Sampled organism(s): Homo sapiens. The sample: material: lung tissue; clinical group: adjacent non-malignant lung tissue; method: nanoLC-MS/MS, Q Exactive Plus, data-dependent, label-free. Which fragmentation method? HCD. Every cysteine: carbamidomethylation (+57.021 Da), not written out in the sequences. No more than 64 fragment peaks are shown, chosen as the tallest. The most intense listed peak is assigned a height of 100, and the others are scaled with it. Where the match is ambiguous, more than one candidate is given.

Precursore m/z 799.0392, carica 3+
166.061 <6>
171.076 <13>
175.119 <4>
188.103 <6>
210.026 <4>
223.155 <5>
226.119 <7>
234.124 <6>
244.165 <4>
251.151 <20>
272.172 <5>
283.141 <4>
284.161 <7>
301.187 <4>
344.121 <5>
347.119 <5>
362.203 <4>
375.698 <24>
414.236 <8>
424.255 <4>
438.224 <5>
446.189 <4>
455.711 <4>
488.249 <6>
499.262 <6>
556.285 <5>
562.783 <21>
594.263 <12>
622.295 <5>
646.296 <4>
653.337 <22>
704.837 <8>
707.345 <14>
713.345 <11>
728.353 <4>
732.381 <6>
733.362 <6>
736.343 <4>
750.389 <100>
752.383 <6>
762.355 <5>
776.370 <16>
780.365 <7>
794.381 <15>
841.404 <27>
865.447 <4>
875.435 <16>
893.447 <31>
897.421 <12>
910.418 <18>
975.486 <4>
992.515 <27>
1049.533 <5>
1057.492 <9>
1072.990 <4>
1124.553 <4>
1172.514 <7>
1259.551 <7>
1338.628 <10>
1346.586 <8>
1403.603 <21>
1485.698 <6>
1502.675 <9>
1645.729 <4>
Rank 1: LHNNN[+0.9840]ISVVGSSDFCPPGHNTK (about even); or LHNN[+0.9840]NISVVGSSDFCPPGHNTK (less likely); or LHN[+0.9840]NNISVVGSSDFCPPGHNTK (less likely)
Positional isomers that this scan does not fully resolve.
From protein: Decorin (DCN, P07585) | Protein positions: 299-320 | Species: Homo sapiens
Fragment assignments (first sequence): y7 (750.39), b8 (893.45), b9 (992.52), y7++ (375.70), y6 (653.34), y13 (1403.60), b2 (251.15), y8 (910.42), b8-H2O (875.44), b7-H2O (776.37), b7 (794.38), b6 (707.35), b5 (594.26), b13 (1338.63), y9 (1057.49), y14 (1502.68), y12 (1346.59), y10 (1172.51), y11 (1259.55), y7-H2O (732.38), y7-NH3 (733.36), b14 (1485.70), b9-NH3++ (488.25), y4 (499.26), int. GSSD (347.12), b8-H2O++ (438.22), a2 (223.16), y5 (556.29), int. NNN[+0.9840] (344.12), b10 (1049.53), b15 (1645.73), y3 (362.20), y20++ (1072.99), y8++ (455.71), b9-NH3 (975.49), a8 (865.45)